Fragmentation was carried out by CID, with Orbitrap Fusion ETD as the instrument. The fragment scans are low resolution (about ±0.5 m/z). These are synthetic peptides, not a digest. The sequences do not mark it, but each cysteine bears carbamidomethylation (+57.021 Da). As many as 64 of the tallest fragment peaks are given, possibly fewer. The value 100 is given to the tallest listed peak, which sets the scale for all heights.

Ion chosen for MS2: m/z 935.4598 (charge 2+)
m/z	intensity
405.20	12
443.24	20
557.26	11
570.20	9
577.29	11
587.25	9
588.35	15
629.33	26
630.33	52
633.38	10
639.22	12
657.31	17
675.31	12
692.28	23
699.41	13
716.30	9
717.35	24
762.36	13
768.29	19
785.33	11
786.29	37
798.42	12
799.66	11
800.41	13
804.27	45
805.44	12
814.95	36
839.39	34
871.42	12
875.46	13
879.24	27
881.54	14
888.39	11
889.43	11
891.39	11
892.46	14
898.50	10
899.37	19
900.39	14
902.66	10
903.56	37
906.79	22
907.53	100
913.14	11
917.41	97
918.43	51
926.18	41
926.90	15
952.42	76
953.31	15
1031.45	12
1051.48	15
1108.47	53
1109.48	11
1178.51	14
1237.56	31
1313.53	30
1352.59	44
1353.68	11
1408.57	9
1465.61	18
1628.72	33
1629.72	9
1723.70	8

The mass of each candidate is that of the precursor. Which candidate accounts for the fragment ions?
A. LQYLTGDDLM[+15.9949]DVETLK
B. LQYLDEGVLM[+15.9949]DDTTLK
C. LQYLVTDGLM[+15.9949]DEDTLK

Answer: B, LQYLDEGVLM[+15.9949]DDTTLK.

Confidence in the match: 99%
Labelled peaks:
577.29	y5
692.28	y6
839.39	y7
952.42	y8
1051.48	y9
1108.47	y10
1237.56	y11
1352.59	y12
1465.61	y13
1628.72	y14
814.95	y14 2+
405.20	b3
633.38	b5
762.36	b6
1031.45	b9
1178.51	b10
1408.57	b12
1723.70	b15
675.31	y6-NH3
926.18	parent-H2O 2+
953.31	y8 13C
1109.48	y10 13C
1353.68	y12 13C
1629.72	y14 13C